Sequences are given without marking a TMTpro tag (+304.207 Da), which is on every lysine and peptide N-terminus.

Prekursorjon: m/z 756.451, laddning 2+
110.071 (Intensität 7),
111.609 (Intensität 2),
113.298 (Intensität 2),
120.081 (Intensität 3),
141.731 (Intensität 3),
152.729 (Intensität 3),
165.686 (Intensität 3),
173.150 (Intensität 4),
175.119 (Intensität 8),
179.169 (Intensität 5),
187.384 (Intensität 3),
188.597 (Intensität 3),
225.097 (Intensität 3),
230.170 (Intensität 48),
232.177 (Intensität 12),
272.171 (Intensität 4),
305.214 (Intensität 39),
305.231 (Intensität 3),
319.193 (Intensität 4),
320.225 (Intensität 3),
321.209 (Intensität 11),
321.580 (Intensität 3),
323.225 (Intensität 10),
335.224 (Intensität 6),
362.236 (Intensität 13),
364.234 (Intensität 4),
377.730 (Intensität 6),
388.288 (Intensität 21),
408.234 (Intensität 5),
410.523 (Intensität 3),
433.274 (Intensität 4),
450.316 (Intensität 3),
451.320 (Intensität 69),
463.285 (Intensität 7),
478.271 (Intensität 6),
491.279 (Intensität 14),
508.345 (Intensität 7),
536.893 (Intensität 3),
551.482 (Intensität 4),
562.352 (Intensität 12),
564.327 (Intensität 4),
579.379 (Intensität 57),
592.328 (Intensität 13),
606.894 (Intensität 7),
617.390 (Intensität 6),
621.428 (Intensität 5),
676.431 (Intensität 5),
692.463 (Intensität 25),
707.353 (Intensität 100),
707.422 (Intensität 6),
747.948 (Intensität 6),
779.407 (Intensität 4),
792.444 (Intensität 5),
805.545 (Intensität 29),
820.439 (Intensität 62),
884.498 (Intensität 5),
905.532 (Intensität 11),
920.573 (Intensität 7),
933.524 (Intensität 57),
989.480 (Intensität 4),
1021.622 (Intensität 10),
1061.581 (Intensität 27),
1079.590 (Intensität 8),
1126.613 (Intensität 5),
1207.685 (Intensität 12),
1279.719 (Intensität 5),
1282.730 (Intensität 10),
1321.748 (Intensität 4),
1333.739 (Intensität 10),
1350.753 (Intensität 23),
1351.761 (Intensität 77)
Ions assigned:
b4	707.353
y1	451.320
b5	820.439
y2	579.379
b6	933.524
cleaved tag	305.214
y4	805.545
b7	1061.581
y3	692.463
b2	491.279
b3	592.328
b1	362.236
y2-NH3	562.352
a6	905.532
y6	1021.622
y5	920.573
a2	463.285
a5	792.444
a3	564.327
Proposed peptide: GETDLIQK (high, 99%)
Source protein: Leucine-rich PPR motif-containing protein, mitochondrial (Lrpprc, Q6PB66) | Position in protein: 868-875 | Species: Mus musculus | Observed mass: 1510.887 Da | Residues the ladder does not order: none

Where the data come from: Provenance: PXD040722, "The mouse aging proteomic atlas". Sample from Mus musculus. Proteolytic enzyme: trypsin. MS/MS acquired on Orbitrap Fusion Lumos.